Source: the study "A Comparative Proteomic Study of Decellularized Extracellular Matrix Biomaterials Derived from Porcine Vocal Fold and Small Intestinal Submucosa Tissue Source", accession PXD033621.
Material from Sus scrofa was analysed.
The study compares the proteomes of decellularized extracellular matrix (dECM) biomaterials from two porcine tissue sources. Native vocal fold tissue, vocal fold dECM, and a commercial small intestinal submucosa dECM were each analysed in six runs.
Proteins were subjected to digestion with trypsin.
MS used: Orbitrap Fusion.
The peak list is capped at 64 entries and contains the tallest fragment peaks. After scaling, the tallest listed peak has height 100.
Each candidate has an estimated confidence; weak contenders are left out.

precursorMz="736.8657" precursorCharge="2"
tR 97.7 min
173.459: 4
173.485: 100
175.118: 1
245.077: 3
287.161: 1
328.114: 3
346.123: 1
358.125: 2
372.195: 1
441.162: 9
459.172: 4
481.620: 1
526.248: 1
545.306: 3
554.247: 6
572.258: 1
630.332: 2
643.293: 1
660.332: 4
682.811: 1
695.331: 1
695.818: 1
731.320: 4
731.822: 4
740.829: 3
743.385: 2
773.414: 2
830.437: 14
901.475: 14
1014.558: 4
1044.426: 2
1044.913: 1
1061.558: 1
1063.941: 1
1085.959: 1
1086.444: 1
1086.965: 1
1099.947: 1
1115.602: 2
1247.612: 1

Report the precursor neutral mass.
1471.717 Da, the result of (m/z minus 1.00728) times 2.

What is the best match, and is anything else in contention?
1. (ac)-ADETLAGLDEGALR	99%

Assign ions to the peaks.
175.12 [y1], 328.11 [int. DET-H2O], 346.12 [int. DET], 358.13 [b3], 441.16 [b4-H2O], 459.17 [b4], 545.31 [y5], 554.25 [b5-H2O], 572.26 [b5], 643.29 [b6], 660.33 [y6], 773.41 [y7], 830.44 [y8], 901.48 [y9], 1014.56 [y10], 1115.60 [y11]

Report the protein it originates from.
Smoothelin (A0A8D0QDF3), residues 2 to 15 (shared; other genes: 16).

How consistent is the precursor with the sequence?
Theoretical m/z = 736.8650, thus error = +0.9 ppm.

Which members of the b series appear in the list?
b3, b4, b5 and b6.